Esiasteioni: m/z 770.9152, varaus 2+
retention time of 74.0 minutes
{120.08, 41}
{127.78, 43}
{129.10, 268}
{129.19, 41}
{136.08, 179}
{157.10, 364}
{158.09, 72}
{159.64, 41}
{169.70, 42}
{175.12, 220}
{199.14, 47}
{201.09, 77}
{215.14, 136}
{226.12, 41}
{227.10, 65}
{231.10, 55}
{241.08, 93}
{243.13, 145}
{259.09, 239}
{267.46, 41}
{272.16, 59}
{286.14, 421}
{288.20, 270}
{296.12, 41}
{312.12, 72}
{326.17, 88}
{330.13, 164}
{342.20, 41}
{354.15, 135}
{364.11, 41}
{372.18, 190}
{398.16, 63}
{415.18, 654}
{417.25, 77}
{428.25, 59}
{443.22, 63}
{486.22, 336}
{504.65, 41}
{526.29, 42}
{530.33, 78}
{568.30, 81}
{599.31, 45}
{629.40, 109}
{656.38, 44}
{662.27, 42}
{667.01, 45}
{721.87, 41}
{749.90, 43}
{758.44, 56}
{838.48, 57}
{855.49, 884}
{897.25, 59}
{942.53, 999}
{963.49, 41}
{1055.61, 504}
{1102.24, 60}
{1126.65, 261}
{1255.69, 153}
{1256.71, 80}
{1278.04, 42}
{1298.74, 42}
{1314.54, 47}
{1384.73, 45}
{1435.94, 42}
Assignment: (+43.01)-LEEALSPEVLELR
Confidence: confident, 99%
Other possibilities: none in contention
Modifications: carbamylation on the N-terminus | Elemental formula: C67H113N17O24 | Explained intensity: 81% | Bond coverage: 12 of 12 | Species: Homo sapiens | Observed mass: 1539.816 Da | Order taken from the database: none
What each peak is: 129.10 (a1) | 157.10 (b1) | 158.09 (y1-NH3) | 175.12 (y1) | 201.09 (int(EA)) | 215.14 (int(LE-CO)) | 227.10 (int(PE)) | 231.10 (int(EE-CO)) | 241.08 (int(EE-H2O)) | 243.13 (int(LE)) | 259.09 (int(EE)) | 272.16 (int(ALS)) | 286.14 (b2) | 288.20 (y2) | 312.12 (int(EEA-H2O)) | 326.17 (int(PEV)) | 330.13 (int(EEA)) | 342.20 (int(EVL)) | 415.18 (b3) | 417.25 (y3) | 428.25 (y7++) | 443.22 (int(EEAL)) | 486.22 (b4) | 530.33 (y4) | 568.30 (int(PEVLE)) | 599.31 (b5) | 629.40 (y5) | 758.44 (y6) | 855.49 (y7) | 942.53 (y8) | 1055.61 (y9) | 1126.65 (y10) | 1255.69 (y11) | 1384.73 (y12)

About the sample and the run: Source organism: Homo sapiens. Sample conditions: clinical group: histologically normal; time: adult; material: monocytes; extract: basic reversed-phase peptide fractionation; method: basic reversed-phase fractionation, LTQ Orbitrap Elite; fraction: 09. Proteolysis was carried out with trypsin. The experiment used HCD for fragmentation.